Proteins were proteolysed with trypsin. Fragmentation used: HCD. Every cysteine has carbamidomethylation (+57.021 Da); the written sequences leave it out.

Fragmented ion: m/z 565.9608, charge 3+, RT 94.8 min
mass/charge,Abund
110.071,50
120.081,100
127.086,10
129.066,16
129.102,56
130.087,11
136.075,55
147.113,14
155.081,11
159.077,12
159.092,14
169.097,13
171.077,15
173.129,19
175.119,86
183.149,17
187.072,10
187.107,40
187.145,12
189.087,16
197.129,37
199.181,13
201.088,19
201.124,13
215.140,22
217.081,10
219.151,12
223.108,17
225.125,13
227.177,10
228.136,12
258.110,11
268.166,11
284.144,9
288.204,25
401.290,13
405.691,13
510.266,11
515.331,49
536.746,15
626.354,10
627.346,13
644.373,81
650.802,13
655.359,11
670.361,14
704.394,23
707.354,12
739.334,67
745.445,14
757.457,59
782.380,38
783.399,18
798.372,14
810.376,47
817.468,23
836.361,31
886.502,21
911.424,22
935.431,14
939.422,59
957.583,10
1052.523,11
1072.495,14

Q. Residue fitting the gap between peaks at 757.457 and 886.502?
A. Gap 129.045: glutamate (E), residue mass 129.043.

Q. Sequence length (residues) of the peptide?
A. The peptide is 14 residues long.

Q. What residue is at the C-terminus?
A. Arginine (R)

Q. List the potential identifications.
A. (pyro)-QLERDNAELENLIR (0.99)

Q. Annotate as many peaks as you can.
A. 175.119 -> y1 +R; 288.204 -> y2 +I; 401.290 -> y3 +L; 515.331 -> y4 +N; 644.373 -> y5 +E; 757.457 -> y6 +L; 886.502 -> y7 +E; 225.125 -> b2 +(pyro)-QL; 510.266 -> b4 +ER; 739.334 -> b6 +DN; 810.376 -> b7 +A; 405.691 -> b7++; 939.422 -> b8 +E; 627.346 -> y5-NH3; 197.129 -> a2; 782.380 -> a7; 911.424 -> a8